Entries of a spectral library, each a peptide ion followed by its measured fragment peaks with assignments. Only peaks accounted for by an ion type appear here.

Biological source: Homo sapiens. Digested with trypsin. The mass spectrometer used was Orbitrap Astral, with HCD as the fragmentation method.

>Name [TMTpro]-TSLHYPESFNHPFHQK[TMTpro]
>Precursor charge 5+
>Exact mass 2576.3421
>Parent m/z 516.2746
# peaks
110.071|100 imm H
120.081|9 imm F
136.075|14 imm Y
301.127|6 HY internal
305.214|9 intact tag
314.134|6 PES internal
358.720|6 y3 2+
372.223|22 b4 2+
451.318|41 y1
480.782|7 y5 2+
493.292|9 b2
512.874|7 precursor-NH3 5+
557.954|7 y11 3+
562.351|9 y2-NH3
575.243|6 PESFN internal
578.382|9 a3
606.379|46 b3
740.868|6 b10 2+
743.441|14 b4
906.494|8 b5
//
Reliability: 99%

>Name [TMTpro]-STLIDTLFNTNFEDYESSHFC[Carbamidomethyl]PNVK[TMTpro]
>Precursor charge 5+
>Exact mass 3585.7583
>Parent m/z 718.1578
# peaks
110.071|12 imm H
120.081|69 imm F
136.075|21 imm Y
216.097|25 NT internal
229.118|12 ID internal
262.117|20 FN internal
312.154|16 IDT-H2O internal
330.165|13 IDT internal
451.319|82 y1
475.282|14 b2-H2O
493.293|45 b2
550.388|12 y2
588.364|10 b3-H2O
606.377|100 b3
690.353|10 y9 2+
754.876|11 y10 2+
761.480|41 y4
834.494|29 b5
893.923|12 y12 2+
917.521|28 b6-H2O
921.515|11 y5
935.535|18 b6
949.933|11 y13-NH3 2+
958.437|12 y13 2+
1068.583|10 y6
//
Reliability: 99%

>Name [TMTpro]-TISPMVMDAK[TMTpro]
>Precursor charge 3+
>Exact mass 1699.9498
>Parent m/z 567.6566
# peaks
201.106|7 PM-CO internal
203.121|12 MV-CO internal
219.080|6 MD-CO internal
229.101|20 PM internal
231.115|9 MV internal
247.075|6 MD internal
305.214|10 intact tag
318.112|4 MDA internal
346.141|5 VMD internal
406.260|28 b1
451.319|67 y1
501.338|4 b2-H2O
519.346|41 b2
522.356|62 y2
588.367|100 b3-H2O
606.378|75 b3
619.373|8 y3-H2O
637.384|93 y3
685.416|5 b4-H2O
768.424|28 y4
806.475|14 a5
834.469|87 b5
867.495|6 y5
905.544|8 a6
933.539|15 b6
//
Reliability: 99%

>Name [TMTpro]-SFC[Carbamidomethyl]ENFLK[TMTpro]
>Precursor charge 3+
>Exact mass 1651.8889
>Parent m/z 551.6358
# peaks
120.081|52 imm F
305.215|15 intact tag
392.247|21 b1
451.319|100 y1
539.311|20 b2
564.404|31 y2
671.352|9 a3
699.340|20 b3
828.384|20 b4
942.430|19 b5
//
Reliability: 99%